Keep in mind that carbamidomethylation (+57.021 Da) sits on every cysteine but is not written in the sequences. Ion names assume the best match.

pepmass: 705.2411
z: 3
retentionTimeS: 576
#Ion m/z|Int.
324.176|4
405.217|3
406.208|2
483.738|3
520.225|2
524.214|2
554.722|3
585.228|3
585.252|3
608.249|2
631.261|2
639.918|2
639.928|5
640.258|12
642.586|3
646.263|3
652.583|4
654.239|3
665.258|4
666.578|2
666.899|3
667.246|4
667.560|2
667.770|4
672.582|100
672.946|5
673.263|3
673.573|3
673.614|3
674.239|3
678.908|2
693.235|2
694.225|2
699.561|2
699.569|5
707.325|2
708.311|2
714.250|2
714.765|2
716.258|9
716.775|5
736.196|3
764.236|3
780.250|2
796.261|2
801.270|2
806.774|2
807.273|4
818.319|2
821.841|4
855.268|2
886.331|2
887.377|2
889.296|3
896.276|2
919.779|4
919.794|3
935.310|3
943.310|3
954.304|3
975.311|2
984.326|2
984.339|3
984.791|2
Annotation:
520.225 y4+
889.296 y7+
716.258 y11++
666.899 y15+++
780.250 b6+
714.250 b11++
855.268 b13++
919.779 b14++
585.228 b5-H3PO4+
665.258 b11-H3PO4++
935.310 b15-H3PO4++
975.311 b15-H2O++
672.582 prec-H3PO4+++
699.561 prec-NH3+++
Ranking:
#1 DREDS(ph)PERCSDS(ph)DEEK [high]
#2 DREDS(ph)PERCS(ph)DSDEEK [very low]
These differ only in where the modification sits.
Chemical formula: C73H118N24O43P2S | Monoisotopic mass: 2112.6981 Da | Error: +1.6 ppm | Intensity explained: 48% | Source protein: Clathrin interactor 1 (CLINT1, Q14677) | Location: 223-238 | Order not fixed by the main ion series: R2-S5, E7-C9, S10-D11, E15-K16

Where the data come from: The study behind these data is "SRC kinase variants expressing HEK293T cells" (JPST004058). Source species: Homo sapiens. Recorded for this sample: strain: HEK293T; material: cell lysate; extract: TiO2 phosphopeptide enrichment. Digestion: trypsin.